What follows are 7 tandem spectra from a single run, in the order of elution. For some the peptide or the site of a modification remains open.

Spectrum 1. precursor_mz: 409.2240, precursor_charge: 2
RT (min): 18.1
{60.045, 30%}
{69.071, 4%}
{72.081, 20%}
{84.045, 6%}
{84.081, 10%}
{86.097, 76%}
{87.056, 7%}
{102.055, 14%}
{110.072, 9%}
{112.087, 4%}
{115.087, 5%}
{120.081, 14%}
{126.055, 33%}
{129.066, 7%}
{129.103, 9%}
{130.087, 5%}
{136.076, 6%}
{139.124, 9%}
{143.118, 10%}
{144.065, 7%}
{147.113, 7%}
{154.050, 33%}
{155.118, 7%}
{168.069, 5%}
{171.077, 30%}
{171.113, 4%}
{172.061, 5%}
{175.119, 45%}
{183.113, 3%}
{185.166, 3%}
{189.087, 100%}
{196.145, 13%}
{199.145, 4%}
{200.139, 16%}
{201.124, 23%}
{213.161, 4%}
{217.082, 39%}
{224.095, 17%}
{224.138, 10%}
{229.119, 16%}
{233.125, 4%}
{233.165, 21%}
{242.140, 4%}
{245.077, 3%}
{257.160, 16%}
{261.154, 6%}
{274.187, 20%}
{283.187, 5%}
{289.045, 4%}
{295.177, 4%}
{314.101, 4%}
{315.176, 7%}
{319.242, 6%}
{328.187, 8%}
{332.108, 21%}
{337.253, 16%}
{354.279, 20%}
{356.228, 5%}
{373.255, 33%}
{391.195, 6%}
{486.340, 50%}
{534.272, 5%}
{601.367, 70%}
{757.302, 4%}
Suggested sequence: SEDLVVR
Estimated probability: 0.98
Cleavages seen: 5 of 6 | Residues the ladder does not order: S1-E2
Ions assigned:
y1	175.119
y2	274.187
y3	373.255
y4	486.340
y5	601.367
b2	217.082
b3	332.108
y2-NH3	257.160
y3-NH3	356.228
b3-H2O	314.101
a1	60.045
a2	189.087
LV-CO internal	185.166
VV internal	199.145
DL-CO internal	201.124
LV internal	213.161
DL internal	229.119
ED internal	245.077
DLV internal	328.187
V immonium	72.081
E-H2O immonium	84.045
L/I immonium	86.097
E immonium	102.055
R-NH3 immonium	112.087

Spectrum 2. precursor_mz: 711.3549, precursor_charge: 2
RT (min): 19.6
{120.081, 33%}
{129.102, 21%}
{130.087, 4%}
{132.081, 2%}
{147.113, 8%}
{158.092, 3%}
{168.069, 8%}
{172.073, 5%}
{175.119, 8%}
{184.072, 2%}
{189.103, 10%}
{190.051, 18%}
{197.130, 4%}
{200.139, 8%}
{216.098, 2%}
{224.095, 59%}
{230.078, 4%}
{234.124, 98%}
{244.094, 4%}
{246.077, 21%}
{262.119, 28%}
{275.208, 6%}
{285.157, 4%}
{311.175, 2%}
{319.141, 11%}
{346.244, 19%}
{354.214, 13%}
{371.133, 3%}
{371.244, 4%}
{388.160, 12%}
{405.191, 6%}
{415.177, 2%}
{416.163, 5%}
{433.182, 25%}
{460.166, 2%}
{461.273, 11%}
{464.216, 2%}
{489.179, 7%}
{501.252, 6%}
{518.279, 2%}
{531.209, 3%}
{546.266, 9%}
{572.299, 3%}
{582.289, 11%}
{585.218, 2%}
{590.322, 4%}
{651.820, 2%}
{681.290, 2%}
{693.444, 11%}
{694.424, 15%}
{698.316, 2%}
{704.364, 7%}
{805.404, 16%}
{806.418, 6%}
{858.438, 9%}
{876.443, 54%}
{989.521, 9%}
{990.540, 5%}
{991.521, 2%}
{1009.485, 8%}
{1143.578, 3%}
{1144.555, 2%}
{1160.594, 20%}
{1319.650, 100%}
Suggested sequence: [+57.0215]-GFGNIATNEDAKK
Estimated probability: 0.65
Ions assigned:
y1	147.113
y2	275.208
y3	346.244
y4	461.273
y5	590.322
y6	704.364
y7	805.404
y8	876.443
y9	989.521
y11	1160.594
b2	262.119
b3	319.141
b4	433.182
b5	546.266
y1-H2O	129.102
y1-NH3	130.087
y5-H2O	572.299
y8-H2O	858.438
y11-NH3	1143.578
b4-H2O	415.177
a2	234.124
a4	405.191
GN internal	172.073
AK internal	200.139
TN internal	216.098
NE internal	244.094
GNI internal	285.157
TNED internal	460.166
F immonium	120.081

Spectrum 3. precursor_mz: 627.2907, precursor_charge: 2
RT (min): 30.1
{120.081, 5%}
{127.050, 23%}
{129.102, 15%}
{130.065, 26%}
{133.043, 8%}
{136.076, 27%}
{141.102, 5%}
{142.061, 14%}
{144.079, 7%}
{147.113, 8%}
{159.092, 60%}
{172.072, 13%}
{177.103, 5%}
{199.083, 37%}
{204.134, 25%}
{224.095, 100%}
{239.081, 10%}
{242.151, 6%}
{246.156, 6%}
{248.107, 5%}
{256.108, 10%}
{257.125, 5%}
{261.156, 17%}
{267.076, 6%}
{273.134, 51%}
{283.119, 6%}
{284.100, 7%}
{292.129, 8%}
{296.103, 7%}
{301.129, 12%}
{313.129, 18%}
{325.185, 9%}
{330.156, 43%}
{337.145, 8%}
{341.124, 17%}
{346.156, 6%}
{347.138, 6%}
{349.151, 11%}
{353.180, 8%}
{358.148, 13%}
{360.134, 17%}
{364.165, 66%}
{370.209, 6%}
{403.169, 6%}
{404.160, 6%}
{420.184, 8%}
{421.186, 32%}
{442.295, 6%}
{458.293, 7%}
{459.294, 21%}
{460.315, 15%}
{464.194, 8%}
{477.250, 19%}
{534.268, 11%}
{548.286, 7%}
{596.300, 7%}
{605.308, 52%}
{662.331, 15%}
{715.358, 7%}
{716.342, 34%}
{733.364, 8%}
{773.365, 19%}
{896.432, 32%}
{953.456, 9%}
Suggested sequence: [+57.0215]-NWYQGAIC[+57.0215]GK
Estimated probability: 0.85
Cleavages seen: 9 of 9 | Residues the ladder does not order: none
Ions assigned:
y1	147.113
y2	204.134
y3	364.165
y4	477.250
y5	548.286
y6	605.308
y7	733.364
y8	896.432
b1	172.072
b2	358.148
y1-H2O	129.102
y3-H2O	346.156
y3-NH3	347.138
y7-NH3	716.342
b2-NH3	341.124
a1	144.079
a2	330.156
GAI internal	242.151
QGA internal	257.125
YQG internal	349.151
QGAI internal	370.209
YQGA internal	420.184
C(cam) immonium	133.043
Y immonium	136.076
W immonium	159.092

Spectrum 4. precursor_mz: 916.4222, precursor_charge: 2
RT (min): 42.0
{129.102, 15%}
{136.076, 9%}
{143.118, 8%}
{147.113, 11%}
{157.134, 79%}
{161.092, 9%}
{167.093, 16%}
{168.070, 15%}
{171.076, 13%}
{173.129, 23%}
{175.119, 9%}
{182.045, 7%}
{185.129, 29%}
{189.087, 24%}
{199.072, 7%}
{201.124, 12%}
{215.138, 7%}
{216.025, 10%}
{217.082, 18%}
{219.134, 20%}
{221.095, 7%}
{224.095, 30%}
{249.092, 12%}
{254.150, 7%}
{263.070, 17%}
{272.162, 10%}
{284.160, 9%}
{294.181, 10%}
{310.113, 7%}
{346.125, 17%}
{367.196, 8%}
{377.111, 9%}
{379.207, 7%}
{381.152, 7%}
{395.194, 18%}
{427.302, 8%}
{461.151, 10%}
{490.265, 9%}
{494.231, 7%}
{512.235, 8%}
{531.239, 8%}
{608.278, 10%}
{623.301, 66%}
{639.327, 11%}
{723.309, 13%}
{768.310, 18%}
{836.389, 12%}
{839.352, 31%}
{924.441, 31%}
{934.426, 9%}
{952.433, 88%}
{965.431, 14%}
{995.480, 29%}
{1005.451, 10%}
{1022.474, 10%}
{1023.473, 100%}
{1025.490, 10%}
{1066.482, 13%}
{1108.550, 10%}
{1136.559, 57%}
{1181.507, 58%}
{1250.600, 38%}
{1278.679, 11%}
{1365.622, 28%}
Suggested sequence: AISEELDH[+57.0215]ALNDM[+15.9949]TSI
Estimated probability: 0.55
Next best: AISE[+57.0215]ELDHALNDM[+15.9949]TSI (confidence 0.10); AISEE[+57.0215]LDHALNDM[+15.9949]TSI (confidence 0.05)
The fragments leave the site open.
Ions assigned for the leading candidate:
y2	219.134
b2	185.129
b3	272.162
b8	952.433
b9	1023.473
b9^2+	512.235
b10	1136.559
b11	1250.600
b12	1365.622
y2-H2O	201.124
b3-H2O	254.150
b8-H2O	934.426
b9-H2O	1005.451
a2	157.134
a8	924.441
a9	995.480
SEE internal	346.125
NDM[+15.9949] internal	377.111
H[+57.0215]AL internal	379.207
DH[+57.0215]A internal	381.152

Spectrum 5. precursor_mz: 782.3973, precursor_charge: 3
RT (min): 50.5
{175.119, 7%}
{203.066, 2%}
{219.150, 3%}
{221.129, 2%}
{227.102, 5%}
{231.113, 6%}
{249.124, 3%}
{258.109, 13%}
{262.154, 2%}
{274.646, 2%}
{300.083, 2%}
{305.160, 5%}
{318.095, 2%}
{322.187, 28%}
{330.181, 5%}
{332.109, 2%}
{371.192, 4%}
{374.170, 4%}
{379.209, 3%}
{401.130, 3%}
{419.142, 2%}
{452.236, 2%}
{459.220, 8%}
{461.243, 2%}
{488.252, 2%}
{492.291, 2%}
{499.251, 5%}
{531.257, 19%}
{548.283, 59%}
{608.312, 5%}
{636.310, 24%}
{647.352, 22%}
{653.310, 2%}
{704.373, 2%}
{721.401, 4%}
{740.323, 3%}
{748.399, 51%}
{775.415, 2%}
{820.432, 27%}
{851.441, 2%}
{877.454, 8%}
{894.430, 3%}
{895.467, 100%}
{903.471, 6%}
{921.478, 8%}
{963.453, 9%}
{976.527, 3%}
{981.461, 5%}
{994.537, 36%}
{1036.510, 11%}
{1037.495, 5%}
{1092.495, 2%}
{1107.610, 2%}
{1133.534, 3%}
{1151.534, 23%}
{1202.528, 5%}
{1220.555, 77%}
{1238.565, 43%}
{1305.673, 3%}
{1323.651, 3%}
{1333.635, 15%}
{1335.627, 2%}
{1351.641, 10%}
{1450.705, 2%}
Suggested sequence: [+57.0215]-AELQHIATDDSLVFTVPEFR
Estimated probability: 0.60
Next best: AE[+57.0215]LQHIATDDSLVFTVPEFR (confidence 0.10)
The fragments leave the site open.
Ions assigned for the leading candidate:
y1	175.119
y2	322.187
y4	548.283
y4^2+	274.646
y5	647.352
y6	748.399
y7	895.467
y8	994.537
y9	1107.610
b2	258.109
b3	371.192
b4	499.251
b5	636.310
b7	820.432
b8	921.478
b8^2+	461.243
b9	1036.510
b10	1151.534
b11	1238.565
b12	1351.641
b13	1450.705
y2-NH3	305.160
y4-NH3	531.257
y7-H2O	877.454
y8-H2O	976.527
b8-H2O	903.471
b8-H2O^2+	452.236
b11-H2O	1220.555
b12-H2O	1333.635
a5	608.312
a12	1323.651
DS internal	203.066
FT-CO internal	221.129
PE internal	227.102
FT-H2O internal	231.113
FT internal	249.124
DDS-H2O internal	300.083
DDS internal	318.095
TDD internal	332.109
PEF internal	374.170
LQH internal	379.209
TDDS internal	419.142
LQHI internal	492.291

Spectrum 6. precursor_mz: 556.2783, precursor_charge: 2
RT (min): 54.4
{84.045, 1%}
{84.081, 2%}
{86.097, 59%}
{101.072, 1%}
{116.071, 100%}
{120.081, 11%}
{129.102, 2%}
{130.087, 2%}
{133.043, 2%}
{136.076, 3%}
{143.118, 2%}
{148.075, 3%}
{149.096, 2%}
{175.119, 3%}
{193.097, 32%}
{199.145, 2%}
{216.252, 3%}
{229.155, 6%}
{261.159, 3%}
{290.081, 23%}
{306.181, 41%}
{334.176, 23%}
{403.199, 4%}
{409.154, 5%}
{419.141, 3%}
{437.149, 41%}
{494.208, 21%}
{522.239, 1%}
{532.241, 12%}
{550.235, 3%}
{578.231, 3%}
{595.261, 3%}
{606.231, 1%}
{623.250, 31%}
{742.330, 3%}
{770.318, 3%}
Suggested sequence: [+57.0215]-YIC[+57.0215]EFIIP
Estimated probability: 0.75
Ions assigned:
y1	116.071
y2	229.155
b2	334.176
b3	494.208
b4	623.250
b5	770.318
a1	193.097
a2	306.181
a5	742.330
FI internal	261.159
C[+57.0215]E internal	290.081
C[+57.0215]EF-H2O internal	419.141
C[+57.0215]EF internal	437.149
IC[+57.0215]EF internal	550.235
E-H2O immonium	84.045
L/I immonium	86.097
F immonium	120.081
C(cam) immonium	133.043
Y immonium	136.076

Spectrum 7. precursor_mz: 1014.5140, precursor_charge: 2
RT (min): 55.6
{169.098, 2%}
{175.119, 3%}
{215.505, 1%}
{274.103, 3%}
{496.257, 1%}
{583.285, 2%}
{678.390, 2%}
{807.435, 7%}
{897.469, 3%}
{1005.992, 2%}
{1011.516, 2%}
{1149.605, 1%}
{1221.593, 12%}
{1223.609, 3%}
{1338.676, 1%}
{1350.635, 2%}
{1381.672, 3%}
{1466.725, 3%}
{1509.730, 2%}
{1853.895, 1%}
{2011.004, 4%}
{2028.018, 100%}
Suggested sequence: AYPAVGAPIPFDEILYNR with a sodium ion in place of a proton (+21.982 Da) (unlocalised)
Estimated probability: 0.40
Ions assigned:
y1	175.119
y5	678.390
y6	807.435
y16^2+	897.469
b12	1221.593
b13	1350.635
b17	1853.895
y11-NH3	1381.672
y13-NH3	1509.730
precursor-NH3^2+	1005.992
precursor	2028.018

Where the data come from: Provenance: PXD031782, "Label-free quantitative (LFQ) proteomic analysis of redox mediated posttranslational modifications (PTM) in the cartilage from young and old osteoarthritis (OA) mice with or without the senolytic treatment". The sample was prepared from Mus musculus. The study asks whether intra-articular senolytic treatment (UBX0101, a p53/MDM2 interaction inhibitor) changes oxidative post-translational modifications (advanced glycation and lipoxidation end products) and protein abundance in knee joint cartilage of young and aged mice with surgically induced osteoarthritis. Young (10 week) and aged (19 month) male mice received anterior cruciate ligament transection and then vehicle or UBX0101 injections, and cartilage proteins were analysed by label-free proteomics. Sample details: strain: C57BL/6; material: knee joint cartilage; health: osteoarthritis (anterior cruciate ligament transection). Digestion of the proteins employed trypsin. Instrument = Q Exactive HF.